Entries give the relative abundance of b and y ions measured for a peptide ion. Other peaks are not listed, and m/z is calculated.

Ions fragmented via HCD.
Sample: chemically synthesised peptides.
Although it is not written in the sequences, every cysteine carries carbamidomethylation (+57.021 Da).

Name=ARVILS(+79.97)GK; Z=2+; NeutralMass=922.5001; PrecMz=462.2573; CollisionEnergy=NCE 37
#1 (147.1128 63) y1
#2 (204.1343 14) y2
#3 (228.1455 34) b2
#4 (327.2139 37) b3
#5 (440.2980 100) b4
#6 (553.3820 33) b5
END

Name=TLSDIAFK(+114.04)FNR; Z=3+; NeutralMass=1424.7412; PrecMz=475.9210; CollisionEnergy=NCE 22
#1 (175.1190 3) y1
#2 (215.1390 27) b2
#3 (289.1619 7) y2
#4 (302.1711 1) b3
#5 (339.6877 7) y4++
#6 (413.2219 14) y5++
#7 (417.1980 3) b4
#8 (436.2303 21) y3
#9 (448.7405 10) y6++
#10 (505.2825 13) y7++
#11 (530.2820 3) b5
#12 (562.7960 4) y8++
#13 (601.3192 3) b6
#14 (606.3120 100) y9++
#15 (662.8541 8) y10++
#16 (678.3682 14) y4
#17 (748.3876 1) b7
#18 (825.4366 16) y5
#19 (896.4737 12) y6
#20 (1009.5578 1) y7
END

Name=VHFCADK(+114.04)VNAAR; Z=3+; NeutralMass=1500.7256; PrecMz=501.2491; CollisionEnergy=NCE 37
#1 (175.1190 25) y1
#2 (237.1346 55) b2
#3 (246.1561 10) y2
#4 (317.1932 22) y3
#5 (384.2030 23) b3
#6 (431.2361 100) y4
#7 (486.7214 1) b7++
#8 (530.3045 51) y5
#9 (544.2336 9) b4
#10 (559.7722 1) y9++
#11 (615.2708 7) b5
#12 (730.2977 13) b6
#13 (772.4424 8) y6
#14 (887.4694 6) y7
#15 (958.5065 9) y8
#16 (972.4356 2) b7
#17 (1118.5371 2) y9
END

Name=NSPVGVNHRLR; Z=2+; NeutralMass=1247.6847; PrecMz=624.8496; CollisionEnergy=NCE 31
#1 (175.1190 38) y1
#2 (202.0822 12) b2
#3 (288.2030 8) y2
#4 (299.1350 8) b3
#5 (398.2034 3) b4
#6 (426.2516 8) y7++
#7 (444.3041 3) y3
#8 (524.3121 100) y9++
#9 (567.8282 19) y10++
#10 (581.3630 5) y4
#11 (695.4059 7) y5
#12 (805.3951 3) b8
#13 (851.4958 12) y7
#14 (950.5643 5) y8
#15 (961.4962 5) b9
#16 (1047.6171 13) y9
#17 (1074.5803 14) b10
END

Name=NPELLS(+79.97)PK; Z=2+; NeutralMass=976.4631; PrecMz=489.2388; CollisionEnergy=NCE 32
#1 (147.1128 25) y1
#2 (212.1030 28) b2
#3 (244.1656 100) y2
#4 (341.1456 18) b3
#5 (411.1639 63) y3
#6 (432.2173 83) y7++
#7 (454.2296 5) b4
#8 (524.2480 26) y4
#9 (637.3320 45) y5
#10 (766.3746 24) y6
#11 (863.4274 9) y7
END

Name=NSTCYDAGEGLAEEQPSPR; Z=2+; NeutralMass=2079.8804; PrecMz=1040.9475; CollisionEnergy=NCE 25
#1 (202.0822 5) b2
#2 (272.1717 20) y2
#3 (303.1299 5) b3
#4 (456.2565 100) y4
#5 (463.1606 13) b4
#6 (584.3151 34) y5
#7 (626.2239 5) b5
#8 (713.3577 29) y6
#9 (741.2509 21) b6
#10 (812.2880 8) b7
#11 (842.4003 32) y7
#12 (889.8862 12) y16++
#13 (913.4374 66) y8
#14 (940.4100 17) y17++
#15 (983.9260 6) y18++
#16 (998.3520 16) b9
#17 (1026.5215 17) y9
#18 (1083.5430 86) y10
#19 (1168.4575 14) b11
#20 (1212.5854 27) y11
#21 (1239.4946 5) b12
#22 (1269.6069 89) y12
#23 (1340.6440 56) y13
#24 (1368.5372 5) b13
#25 (1455.6710 55) y14
#26 (1497.5798 8) b14
#27 (1618.7344 37) y15
#28 (1625.6384 17) b15
#29 (1778.7650 15) y16
#30 (1879.8126 5) y17
END

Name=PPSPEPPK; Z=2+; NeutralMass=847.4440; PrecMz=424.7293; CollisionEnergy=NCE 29
#1 (147.1128 7) y1
#2 (195.1128 6) b2
#3 (244.1656 30) y2
#4 (282.1448 10) b3
#5 (284.1605 10) y5++
#6 (327.6765 2) y6++
#7 (341.2183 100) y3
#8 (376.2029 38) y7++
#9 (379.1976 4) b4
#10 (470.2609 2) y4
#11 (508.2402 80) b5
#12 (567.3137 37) y5
#13 (605.2930 17) b6
#14 (654.3457 25) y6
#15 (751.3985 79) y7
END

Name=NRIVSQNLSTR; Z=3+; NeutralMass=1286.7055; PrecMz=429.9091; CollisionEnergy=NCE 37
#1 (175.1190 36) y1
#2 (271.1513 68) b2
#3 (276.1666 22) y2
#4 (285.6715 3) b5++
#5 (363.1987 100) y3
#6 (384.2354 66) b3
#7 (476.2827 39) y4
#8 (483.3038 54) b4
#9 (570.3358 25) b5
#10 (590.3256 47) y5
#11 (698.3944 27) b6
#12 (718.3842 3) y6
#13 (805.4163 4) y7
#14 (812.4373 26) b7
END

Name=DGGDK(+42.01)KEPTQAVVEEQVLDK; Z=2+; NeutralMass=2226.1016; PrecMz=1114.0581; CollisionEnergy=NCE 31
#1 (147.1128 7) y1
#2 (262.1397 32) y2
#3 (345.1041 7) b4
#4 (375.2238 36) y3
#5 (474.2922 16) y4
#6 (515.2096 44) b5
#7 (585.2753 36) b11++
#8 (602.3508 14) y5
#9 (634.8095 11) b12++
#10 (643.3046 21) b6
#11 (684.3437 5) b13++
#12 (731.3934 23) y6
#13 (772.3472 100) b7
#14 (860.4360 33) y7
#15 (942.0096 12) y16++
#16 (959.5044 30) y8
#17 (983.4918 5) b18++
#18 (1056.5446 12) y19++
#19 (1058.5729 15) y9
#20 (1098.5062 5) b10
#21 (1129.6100 21) y10
#22 (1169.5433 6) b11
#23 (1268.6117 13) b12
#24 (1367.6802 12) b13
#25 (1455.7689 81) y13
#26 (1584.8115 23) y14
END

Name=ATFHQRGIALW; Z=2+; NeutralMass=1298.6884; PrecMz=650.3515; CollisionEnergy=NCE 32
#1 (173.0921 6) b2
#2 (205.0972 43) y1
#3 (318.1812 19) y2
#4 (371.1932 3) b6++
#5 (399.7039 19) b7++
#6 (456.2459 48) b8++
#7 (457.2194 5) b4
#8 (490.7749 17) y8++
#9 (491.7645 100) b9++
#10 (548.3065 25) b10++
#11 (564.3091 8) y9++
#12 (585.2780 2) b5
#13 (614.8329 3) y10++
#14 (715.4250 9) y6
#15 (741.3791 4) b6
#16 (798.4006 7) b7
#17 (843.4835 29) y7
#18 (911.4846 16) b8
#19 (980.5425 32) y8
#20 (982.5217 44) b9
#21 (1095.6058 24) b10
#22 (1127.6108 14) y9
END

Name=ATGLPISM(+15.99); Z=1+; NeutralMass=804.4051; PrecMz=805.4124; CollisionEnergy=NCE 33
#1 (166.0532 4) y1
#2 (173.0921 2) b2
#3 (230.1135 4) b3
#4 (253.0853 61) y2
#5 (343.1976 5) b4
#6 (366.1693 4) y3
#7 (440.2504 9) b5
#8 (463.2221 100) y4
#9 (553.3344 4) b6
#10 (576.3062 3) y5
END

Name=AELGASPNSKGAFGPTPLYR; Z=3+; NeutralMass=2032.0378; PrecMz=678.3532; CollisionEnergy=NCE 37
#1 (175.1190 21) y1
#2 (201.0870 100) b2
#3 (274.6632 7) y4++
#4 (314.1711 6) b3
#5 (325.1870 4) y5++
#6 (338.1823 9) y2
#7 (371.1925 6) b4
#8 (373.7134 4) y6++
#9 (442.2296 3) b5
#10 (451.2664 4) y3
#11 (529.2617 1) b6
#12 (548.3191 56) y4
#13 (603.8351 6) y11++
#14 (647.3511 9) y12++
#15 (649.3668 8) y5
#16 (704.3726 7) y13++
#17 (746.4196 39) y6
#18 (752.8990 40) y14++
#19 (796.4150 16) y15++
#20 (803.4410 67) y7
#21 (831.9335 4) y16++
#22 (860.4443 22) y17++
#23 (916.9863 9) y18++
#24 (950.5094 43) y8
#25 (1012.5058 2) b11
#26 (1021.5466 17) y9
#27 (1078.5680 88) y10
#28 (1083.5430 2) b12
#29 (1206.6630 15) y11
#30 (1293.6949 12) y12
#31 (1407.7379 5) y13
#32 (1504.7906 7) y14
END

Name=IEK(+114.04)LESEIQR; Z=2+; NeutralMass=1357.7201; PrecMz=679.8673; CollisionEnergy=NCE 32
#1 (175.1190 14) y1
#2 (243.1339 11) b2
#3 (303.1775 14) y2
#4 (416.2616 12) y3
#5 (485.2718 36) b3
#6 (545.3042 10) y4
#7 (558.8040 29) y8++
#8 (598.3559 6) b4
#9 (623.3253 6) y9++
#10 (632.3362 46) y5
#11 (727.3985 4) b5
#12 (761.3788 85) y6
#13 (874.4629 100) y7
#14 (1116.6007 35) y8
#15 (1245.6433 9) y9
END